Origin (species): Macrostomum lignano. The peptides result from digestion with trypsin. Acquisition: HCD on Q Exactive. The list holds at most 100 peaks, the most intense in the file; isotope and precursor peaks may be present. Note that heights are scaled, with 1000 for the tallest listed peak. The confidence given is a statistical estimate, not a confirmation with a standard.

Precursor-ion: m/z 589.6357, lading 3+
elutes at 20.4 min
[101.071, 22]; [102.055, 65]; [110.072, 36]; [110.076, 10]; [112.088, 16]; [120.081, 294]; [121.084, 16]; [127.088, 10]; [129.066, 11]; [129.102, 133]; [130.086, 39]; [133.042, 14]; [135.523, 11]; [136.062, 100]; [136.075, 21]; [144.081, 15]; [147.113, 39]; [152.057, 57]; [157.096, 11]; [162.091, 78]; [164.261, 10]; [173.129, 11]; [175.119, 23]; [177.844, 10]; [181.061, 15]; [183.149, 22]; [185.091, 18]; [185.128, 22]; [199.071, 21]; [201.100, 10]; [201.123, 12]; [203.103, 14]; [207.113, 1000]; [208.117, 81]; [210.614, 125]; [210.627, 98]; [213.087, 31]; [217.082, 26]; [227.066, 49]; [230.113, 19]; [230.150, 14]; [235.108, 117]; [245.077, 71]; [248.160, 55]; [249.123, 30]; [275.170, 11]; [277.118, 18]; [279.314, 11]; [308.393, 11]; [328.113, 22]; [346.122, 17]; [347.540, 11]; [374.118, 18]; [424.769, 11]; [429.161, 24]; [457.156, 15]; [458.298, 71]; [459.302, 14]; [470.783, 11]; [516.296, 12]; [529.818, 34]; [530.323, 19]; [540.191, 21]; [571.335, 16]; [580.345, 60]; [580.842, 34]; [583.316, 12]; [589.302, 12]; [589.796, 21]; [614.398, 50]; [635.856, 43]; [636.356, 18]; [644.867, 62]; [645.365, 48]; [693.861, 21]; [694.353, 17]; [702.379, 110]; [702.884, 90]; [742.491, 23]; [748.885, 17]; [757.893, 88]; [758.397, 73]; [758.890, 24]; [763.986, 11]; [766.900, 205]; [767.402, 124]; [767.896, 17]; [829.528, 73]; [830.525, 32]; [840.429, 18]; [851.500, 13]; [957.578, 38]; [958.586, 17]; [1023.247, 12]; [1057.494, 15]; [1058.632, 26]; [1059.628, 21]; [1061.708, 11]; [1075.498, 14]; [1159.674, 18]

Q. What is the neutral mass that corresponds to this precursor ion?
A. Applying (m/z − 1.00728) × 3 yields 1765.885 Da.

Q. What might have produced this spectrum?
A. SFEDETTQSKRPITK
Conf.: almost certain
Competing matches: -

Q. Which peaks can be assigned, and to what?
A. 147.11 y(1), 248.16 y(2), 458.30 y(4), 614.40 y(5), 742.49 y(6), 829.53 y(7), 957.58 y(8), 1058.63 y(9), 529.82 y(9)^2, 1159.67 y(10), 580.35 y(10)^2, 644.87 y(11)^2, 702.38 y(12)^2, 766.90 y(13)^2, 840.43 y(14)^2, 235.11 b(2), 129.10 y(1)-H2O, 130.09 y(1)-NH3, 230.15 y(2)-H2O, 470.78 y(8)-NH3^2, 571.34 y(10)-H2O^2, 635.86 y(11)-H2O^2, 693.86 y(12)-NH3^2, 757.89 y(13)-H2O^2, 207.11 a(2), 185.09 int(TT-H2O), 203.10 int(TT), 217.08 int(ED-CO), 227.07 int(ED-H2O), 230.11 int(TQ), 245.08 int(ED), 249.12 int(FE-CO), 277.12 int(FE), 328.11 int(DET-H2O), 346.12 int(DET), 374.12 int(EDE), 101.07 imm(Q), 102.06 imm(E), 112.09 imm(R-NH3), 120.08 imm(F), 121.08 imm(F) isotope, 208.12 a(2) isotope, 459.30 y(4) isotope, 530.32 y(9)^2 isotope, 580.84 y(10)^2 isotope, 636.36 y(11)-H2O^2 isotope, 645.37 y(11)^2 isotope, 702.88 y(12)^2 isotope, 758.40 y(13)-H2O^2 isotope, 767.40 y(13)^2 isotope, 830.53 y(7) isotope, 958.59 y(8) isotope, 1059.63 y(9) isotope

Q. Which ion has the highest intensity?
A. m/z 207.113 is a(2): the first 2 residues (SF), charge 1+, minus CO.